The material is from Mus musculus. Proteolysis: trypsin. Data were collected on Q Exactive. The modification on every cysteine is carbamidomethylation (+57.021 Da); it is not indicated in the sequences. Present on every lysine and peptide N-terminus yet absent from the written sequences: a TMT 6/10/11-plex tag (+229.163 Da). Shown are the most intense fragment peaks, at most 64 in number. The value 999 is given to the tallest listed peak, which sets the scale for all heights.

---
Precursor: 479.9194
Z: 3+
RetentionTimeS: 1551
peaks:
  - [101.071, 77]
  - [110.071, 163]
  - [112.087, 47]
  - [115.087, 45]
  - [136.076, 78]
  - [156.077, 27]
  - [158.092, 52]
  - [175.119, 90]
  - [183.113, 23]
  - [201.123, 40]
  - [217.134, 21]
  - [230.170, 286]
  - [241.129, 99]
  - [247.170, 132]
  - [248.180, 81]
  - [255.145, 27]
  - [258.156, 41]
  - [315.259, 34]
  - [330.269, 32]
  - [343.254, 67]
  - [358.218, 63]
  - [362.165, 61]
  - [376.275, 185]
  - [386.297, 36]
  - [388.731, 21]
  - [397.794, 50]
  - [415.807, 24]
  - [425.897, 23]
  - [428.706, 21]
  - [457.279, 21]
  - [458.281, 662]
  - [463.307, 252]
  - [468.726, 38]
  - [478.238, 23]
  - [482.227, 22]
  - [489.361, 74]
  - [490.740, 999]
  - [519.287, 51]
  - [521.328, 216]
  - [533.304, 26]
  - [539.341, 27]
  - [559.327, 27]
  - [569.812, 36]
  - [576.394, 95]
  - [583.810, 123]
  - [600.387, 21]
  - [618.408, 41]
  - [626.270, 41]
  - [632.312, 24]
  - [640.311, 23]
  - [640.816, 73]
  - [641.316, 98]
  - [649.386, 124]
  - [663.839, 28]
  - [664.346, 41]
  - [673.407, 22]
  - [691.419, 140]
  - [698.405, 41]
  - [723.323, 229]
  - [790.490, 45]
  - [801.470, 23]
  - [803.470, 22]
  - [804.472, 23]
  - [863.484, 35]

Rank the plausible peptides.
LDTRPFCSGR
Assignment confidence: 99%

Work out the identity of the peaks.
immonium R-NH3 (112.087), y1-NH3 (158.092), y1 (175.119), cleaved tag (230.170), internal-TR (258.156), a1 (315.259), b1 (343.254), b4++ (358.218), y6++ (362.165), b2 (458.281), y8-NH3++ (482.227), y8++ (490.740), b3 (559.327), y5 (626.270), b4-NH3 (698.405), y6 (723.323)